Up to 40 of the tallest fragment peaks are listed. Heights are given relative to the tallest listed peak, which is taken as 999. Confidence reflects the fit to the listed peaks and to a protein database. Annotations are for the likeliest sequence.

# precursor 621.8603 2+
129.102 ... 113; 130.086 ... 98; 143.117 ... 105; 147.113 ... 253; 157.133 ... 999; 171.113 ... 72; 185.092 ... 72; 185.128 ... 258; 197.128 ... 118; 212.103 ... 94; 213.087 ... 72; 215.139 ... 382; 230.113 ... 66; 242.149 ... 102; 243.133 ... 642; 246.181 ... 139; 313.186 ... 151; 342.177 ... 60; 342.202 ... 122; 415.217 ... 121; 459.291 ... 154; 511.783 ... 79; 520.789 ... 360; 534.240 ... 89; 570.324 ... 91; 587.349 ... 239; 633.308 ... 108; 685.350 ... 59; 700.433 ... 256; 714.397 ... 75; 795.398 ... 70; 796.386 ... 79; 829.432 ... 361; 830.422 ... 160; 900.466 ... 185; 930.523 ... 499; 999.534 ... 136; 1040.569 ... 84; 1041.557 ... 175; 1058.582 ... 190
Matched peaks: 147.113 y1, 246.181 y2, 459.291 y4, 587.349 y5, 700.433 y6, 930.523 y8, 1058.582 y9, 185.128 b2, 313.186 b3, 129.102 y1-H2O, 130.086 y1-NH3, 570.324 y5-NH3, 1040.569 y9-H2O, 1041.557 y9-NH3, 520.789 y9-H2O++, 157.133 a2, 212.103 int. QT-H2O, 230.113 int. QT, 242.149 int. IQ, 342.177 int. QNV
Assignment: AIQTEIQNVVK (probable, 90%)
Modified residues: none
Backbone bonds with an ion: 7 of 10
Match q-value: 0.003
Neutral mass: 1241.706 Da
Order taken from the database: A1-I2, T4-E5, N8-V9
Apparently also in the isolation window: LEVAPVVEEEK (2+), giving 243.133 b2, 342.202 b3, 534.240 y4, 633.308 y5, 829.432 y7, 900.466 y8, 999.534 y9

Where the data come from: Biological source: Marchantia polymorpha. The protease used was trypsin. Which instrument and fragmentation? Orbitrap Exploris 480 and HCD.